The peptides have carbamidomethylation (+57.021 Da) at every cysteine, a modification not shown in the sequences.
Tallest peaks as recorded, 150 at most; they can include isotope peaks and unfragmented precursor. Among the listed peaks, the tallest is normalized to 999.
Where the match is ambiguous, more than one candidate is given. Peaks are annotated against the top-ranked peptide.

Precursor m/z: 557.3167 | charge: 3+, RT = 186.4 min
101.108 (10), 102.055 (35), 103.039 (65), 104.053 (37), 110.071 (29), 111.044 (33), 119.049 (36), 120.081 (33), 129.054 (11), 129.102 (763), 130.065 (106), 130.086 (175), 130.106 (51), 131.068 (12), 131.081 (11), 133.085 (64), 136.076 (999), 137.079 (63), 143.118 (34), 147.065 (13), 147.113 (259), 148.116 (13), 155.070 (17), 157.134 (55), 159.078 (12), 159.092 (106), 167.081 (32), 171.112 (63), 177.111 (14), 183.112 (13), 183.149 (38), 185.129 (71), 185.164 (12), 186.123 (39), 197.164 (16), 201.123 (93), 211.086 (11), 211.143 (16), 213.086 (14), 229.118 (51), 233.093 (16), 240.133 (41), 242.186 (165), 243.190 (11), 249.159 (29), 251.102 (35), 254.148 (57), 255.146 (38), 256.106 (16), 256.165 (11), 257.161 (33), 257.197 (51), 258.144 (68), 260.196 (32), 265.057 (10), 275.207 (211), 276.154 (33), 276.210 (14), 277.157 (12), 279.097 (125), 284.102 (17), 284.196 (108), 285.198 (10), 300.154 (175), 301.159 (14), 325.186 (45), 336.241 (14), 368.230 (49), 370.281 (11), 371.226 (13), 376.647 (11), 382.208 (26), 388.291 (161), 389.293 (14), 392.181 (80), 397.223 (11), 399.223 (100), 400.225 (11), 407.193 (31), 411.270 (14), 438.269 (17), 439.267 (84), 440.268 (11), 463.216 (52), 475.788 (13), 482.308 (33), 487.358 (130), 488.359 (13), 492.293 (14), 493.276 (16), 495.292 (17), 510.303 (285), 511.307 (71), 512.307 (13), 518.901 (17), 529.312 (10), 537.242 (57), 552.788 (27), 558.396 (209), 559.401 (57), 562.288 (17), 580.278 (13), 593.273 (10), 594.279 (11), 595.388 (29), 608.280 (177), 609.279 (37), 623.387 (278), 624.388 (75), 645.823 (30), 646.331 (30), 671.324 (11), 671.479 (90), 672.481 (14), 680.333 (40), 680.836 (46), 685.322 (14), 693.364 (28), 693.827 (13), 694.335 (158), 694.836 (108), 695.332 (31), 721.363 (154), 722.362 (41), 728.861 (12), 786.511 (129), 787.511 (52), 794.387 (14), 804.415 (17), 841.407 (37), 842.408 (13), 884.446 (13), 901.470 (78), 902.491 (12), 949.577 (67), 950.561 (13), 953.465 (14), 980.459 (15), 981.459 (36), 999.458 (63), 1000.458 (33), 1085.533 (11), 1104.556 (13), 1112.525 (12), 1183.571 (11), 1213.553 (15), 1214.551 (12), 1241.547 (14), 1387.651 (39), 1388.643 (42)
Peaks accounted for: 147.113 y1, 275.207 y2, 388.291 y3, 487.358 y4, 671.479 y6, 336.241 y6++, 786.511 y7, 949.577 y8, 186.123 b2, 537.242 b5, 608.280 b6, 721.363 b7, 999.458 b9, 1112.525 b10, 1183.571 b11, 129.102 y1-H2O, 130.086 y1-NH3, 257.197 y2-H2O, 370.281 y3-H2O, 255.146 b3-H3PO4, 368.230 b4-H3PO4, 439.267 b5-H3PO4, 510.303 b6-H3PO4, 623.387 b7-H3PO4, 901.470 b9-H3PO4, 101.108 a1, 693.364 a7, 143.118 int AV-CO, 157.134 int LA-CO, 171.112 int AV, 185.129 int LA, 201.123 int DL-CO, 229.118 int DL, 242.186 int LK, 251.102 int YD-CO, 256.165 int LAA, 279.097 int YD, 284.196 int LAV, 300.154 int DLA, 392.181 int LYD, 399.223 int DLAV, 463.216 int ALYD, 136.076 Imm-Y, 130.106 y1-H2O isotope, 137.079 Imm-Y isotope, 148.116 y1 isotope, 243.190 int LK isotope, 276.210 y2 isotope, 285.198 int LAV isotope, 301.159 int DLA isotope, 389.293 y3 isotope, 400.225 int DLAV isotope, 440.268 b5-H3PO4 isotope, 488.359 y4 isotope, 511.307 b6-H3PO4 isotope, 512.307 b6-H3PO4 2nd isotope, 609.279 b6 isotope, 624.388 b7-H3PO4 isotope, 672.481 y6 isotope, 722.362 b7 isotope, 787.511 y7 isotope, 1000.458 b9 isotope
Match: KGS[Phospho]LAALYDLAVLKK, 99%
Elemental formula: C74H129N18O23P; Monoisotopic mass: 1668.9216 Da; Backbone bonds with an ion: 11 of 14; Source protein: Nuclear factor related to kappa-B-binding protein (NFRKB, Q6P4R8); Residues whose order the peaks leave open: K1-G2, S3-A5

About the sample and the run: Sample origin: Homo sapiens. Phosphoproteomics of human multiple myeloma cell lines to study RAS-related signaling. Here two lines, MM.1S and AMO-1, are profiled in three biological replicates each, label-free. Sample details: health: multiple myeloma; strain: AMO-1; extract: phosphopeptide enrichment (Fe3+-IMAC). Protease: trypsin. Data were collected with HCD fragmentation on Q Exactive Plus.